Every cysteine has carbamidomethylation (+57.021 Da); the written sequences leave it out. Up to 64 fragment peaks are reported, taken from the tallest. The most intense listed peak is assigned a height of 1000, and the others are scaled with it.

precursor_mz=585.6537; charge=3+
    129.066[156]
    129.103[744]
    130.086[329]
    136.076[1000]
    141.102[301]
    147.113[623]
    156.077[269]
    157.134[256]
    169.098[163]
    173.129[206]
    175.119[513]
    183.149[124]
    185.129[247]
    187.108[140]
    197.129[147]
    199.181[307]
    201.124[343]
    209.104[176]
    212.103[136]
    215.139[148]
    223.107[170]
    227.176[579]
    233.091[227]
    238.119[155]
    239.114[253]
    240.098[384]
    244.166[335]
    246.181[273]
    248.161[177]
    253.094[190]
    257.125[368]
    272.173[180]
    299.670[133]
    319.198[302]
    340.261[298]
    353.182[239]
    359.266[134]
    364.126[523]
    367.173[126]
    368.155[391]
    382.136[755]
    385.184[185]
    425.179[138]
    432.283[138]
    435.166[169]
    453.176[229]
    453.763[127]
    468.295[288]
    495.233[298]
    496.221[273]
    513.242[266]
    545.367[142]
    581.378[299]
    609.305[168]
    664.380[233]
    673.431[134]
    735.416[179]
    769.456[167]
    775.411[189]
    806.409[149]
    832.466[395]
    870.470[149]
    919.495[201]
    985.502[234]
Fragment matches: 147.113 is y1 | 248.161 is y2 | 319.198 is y3 | 432.283 is y4 | 545.367 is y5 | 673.431 is y6 | 257.125 is b2 | 385.184 is b3 | 513.242 is b4 | 129.103 is y1-18 | 130.086 is y1-17 | 239.114 is b2-18 | 240.098 is b2-17 | 367.173 is b3-18 | 368.155 is b3-17 | 495.233 is b4-18 | 496.221 is b4-17 | 609.305 is b5-17
Match: QQQQIEAQQQLLATK
Probability: 99%
Molecular formula: C74H127N23O26
Bond coverage: 9 of 14
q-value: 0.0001
Neutral mass: 1753.939 Da

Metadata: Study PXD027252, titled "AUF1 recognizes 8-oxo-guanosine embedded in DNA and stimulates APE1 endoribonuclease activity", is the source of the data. The sample was taken from Homo sapiens. The proteins underwent trypsin digestion. MS/MS on Q Exactive, fragmentation by HCD.